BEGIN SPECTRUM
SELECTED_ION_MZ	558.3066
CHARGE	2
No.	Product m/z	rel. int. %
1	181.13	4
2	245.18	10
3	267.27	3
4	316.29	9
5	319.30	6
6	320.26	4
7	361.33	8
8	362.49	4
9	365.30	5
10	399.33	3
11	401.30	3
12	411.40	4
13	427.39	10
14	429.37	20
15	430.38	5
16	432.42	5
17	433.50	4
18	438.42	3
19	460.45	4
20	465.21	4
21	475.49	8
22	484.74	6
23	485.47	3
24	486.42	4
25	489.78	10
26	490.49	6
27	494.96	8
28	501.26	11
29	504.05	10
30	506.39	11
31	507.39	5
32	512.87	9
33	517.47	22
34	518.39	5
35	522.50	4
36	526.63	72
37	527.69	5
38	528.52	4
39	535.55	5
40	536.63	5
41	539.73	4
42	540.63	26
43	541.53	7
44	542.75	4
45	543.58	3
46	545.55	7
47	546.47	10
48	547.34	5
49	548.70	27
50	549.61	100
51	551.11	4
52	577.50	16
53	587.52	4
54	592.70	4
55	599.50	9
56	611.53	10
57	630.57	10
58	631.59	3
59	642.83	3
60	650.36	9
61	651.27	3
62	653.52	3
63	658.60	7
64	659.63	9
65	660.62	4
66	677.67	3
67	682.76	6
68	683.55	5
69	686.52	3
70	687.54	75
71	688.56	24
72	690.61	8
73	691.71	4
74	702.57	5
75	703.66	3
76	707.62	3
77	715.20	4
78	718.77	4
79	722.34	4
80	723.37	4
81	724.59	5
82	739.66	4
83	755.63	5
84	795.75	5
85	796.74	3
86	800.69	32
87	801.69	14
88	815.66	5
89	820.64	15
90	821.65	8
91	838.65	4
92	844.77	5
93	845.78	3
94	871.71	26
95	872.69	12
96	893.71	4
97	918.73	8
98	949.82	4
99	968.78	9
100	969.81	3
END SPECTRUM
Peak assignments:
ion	m/z
y2 +WR	361.33
y3 +V	460.45
y4 +G	517.47
y5 +L	630.57
y6 +G	687.54
y7 +L	800.69
y8 +A	871.71
y9 +P	968.78
b2 +M(ox)P	245.18
b3 +A	316.29
b4 +L	429.37
b5 +G	486.42
b6 +L	599.50
b8 +GV	755.63
b4-H2O	411.40
p-H2O^2+	549.61
b4 13C	430.38
y4 13C	518.39
y5 13C	631.59
y6 13C	688.56
y7 13C	801.69
y8 13C	872.69
y9 13C	969.81
What it could be:
* M(ox)PALGLGVWR (99%)
Chemical formula: C51H82N14O12S | Theoretical neutral mass: 1114.5957 Da | Mass error: +2.6 ppm | Cleavages seen: 8 of 9 | Stretches of unproven order: W9-R10

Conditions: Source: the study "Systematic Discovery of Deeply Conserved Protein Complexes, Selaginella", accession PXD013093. The biological material was derived from Selaginella moellendorffii. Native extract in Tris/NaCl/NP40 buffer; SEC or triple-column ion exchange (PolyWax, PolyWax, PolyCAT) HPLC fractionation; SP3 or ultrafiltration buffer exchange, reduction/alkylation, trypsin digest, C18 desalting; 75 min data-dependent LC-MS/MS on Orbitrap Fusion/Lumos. Digestion of the proteins employed trypsin. Mass spectrometer: Orbitrap Fusion Lumos. Fragment m/z values are accurate only to about 0.5.